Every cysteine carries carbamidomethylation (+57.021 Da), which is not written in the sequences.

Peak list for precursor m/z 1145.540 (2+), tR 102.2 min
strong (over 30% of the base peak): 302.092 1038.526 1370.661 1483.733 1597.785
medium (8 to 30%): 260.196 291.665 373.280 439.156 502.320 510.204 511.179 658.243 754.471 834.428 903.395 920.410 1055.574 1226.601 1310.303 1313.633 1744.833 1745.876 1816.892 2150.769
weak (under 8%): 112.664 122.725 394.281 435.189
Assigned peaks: y2 +LK 260.196 | y3 +I 373.280 | y4 +E 502.320 | y7 +SNM 834.428 | y9 +GF 1038.526 | y11 +ST 1226.601 | y12 +S 1313.633 | y13 +G 1370.661 | y14 +L 1483.733 | y15 +N 1597.785 | y16 +F 1744.833 | b9 920.410 | b9-NH3 903.395
Call: GNDSTAFNLGSSTGFSNMEILK
Conf.: 0.99
PTMs: none
Elemental formula: C97H152N26O36S
Share of listed intensity explained: 60%
Bond coverage: 11 of 21
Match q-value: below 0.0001
Source protein: UDP-glucose 4-epimerase (BSQ49_09970, A0A3Q8CA45)
Position in protein: 244-265
Protein's organism: Liquorilactobacillus hordei
Order not fixed by the main ion series: G1-A6, S12-T13, G14-F15, S16-M18, L21-K22

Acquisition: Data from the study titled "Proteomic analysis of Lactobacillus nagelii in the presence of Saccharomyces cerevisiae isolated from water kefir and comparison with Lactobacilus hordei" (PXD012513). Cultures TCA-precipitated, acetone washed, urea lysis with glass-bead disruption, DTT reduction, chloroacetamide alkylation, trypsin digestion, C18 desalting; nanoLC C18 120 min gradient on Q Exactive HF, data-dependent HCD, label-free. Experimental condition: organism: Liquorilactobacillus hordei; strain: TMW 1.1822; material: whole culture cells; treatment: none (single culture); time: 10 hour; medium: water kefir medium. Cleavage enzyme: trypsin. Instrument = Q Exactive HF; fragmentation = HCD.